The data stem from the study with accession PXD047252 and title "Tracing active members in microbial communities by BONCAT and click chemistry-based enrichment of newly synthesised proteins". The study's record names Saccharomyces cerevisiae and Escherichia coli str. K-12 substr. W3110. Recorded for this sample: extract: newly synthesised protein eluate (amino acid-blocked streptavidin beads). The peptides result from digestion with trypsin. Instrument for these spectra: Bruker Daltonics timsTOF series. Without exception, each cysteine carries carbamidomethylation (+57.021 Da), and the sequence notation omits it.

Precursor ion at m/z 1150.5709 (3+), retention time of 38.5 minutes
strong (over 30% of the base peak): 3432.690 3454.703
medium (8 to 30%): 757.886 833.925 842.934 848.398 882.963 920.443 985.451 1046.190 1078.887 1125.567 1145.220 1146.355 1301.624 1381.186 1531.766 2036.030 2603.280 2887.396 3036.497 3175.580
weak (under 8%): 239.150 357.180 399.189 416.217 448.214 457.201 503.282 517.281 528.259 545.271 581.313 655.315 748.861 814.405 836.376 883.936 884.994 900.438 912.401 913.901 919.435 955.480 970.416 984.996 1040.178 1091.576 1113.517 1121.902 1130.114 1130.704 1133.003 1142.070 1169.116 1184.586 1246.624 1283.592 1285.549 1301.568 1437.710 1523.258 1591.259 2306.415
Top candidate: SQVTFQYDDGKIVGIDAVVLSTQHSEEIDQK
How sure: strong, 90%
PTMs: none | Chemical formula: C150H237N39O54 | Calculated mass: 3448.6998 Da | Bonds covered: 11 of 30 | Protein match: S-adenosylmethionine synthase (metK, P0A819) | Organism: Escherichia coli
Ion assignments: b(19)+ 2036.030 | b(29)+ 3175.580 | y(8)+ 985.451 | y(7)+ 848.398 | y(15)-NH3++ 833.925 | y(26)+ 2887.396 | b(5)-H2O+ 545.271 | y(9)+ 1113.517 | b(4)-NH3+ 399.189 | y(13)-NH3++ 748.861 | y(18)++ 984.996 | b(4)+ 416.217 | b(16)++ 883.936 | b(17)++ 919.435 | y(4)+ 503.282 | b(22)++ 1169.116 | y(11)-H2O+ 1283.592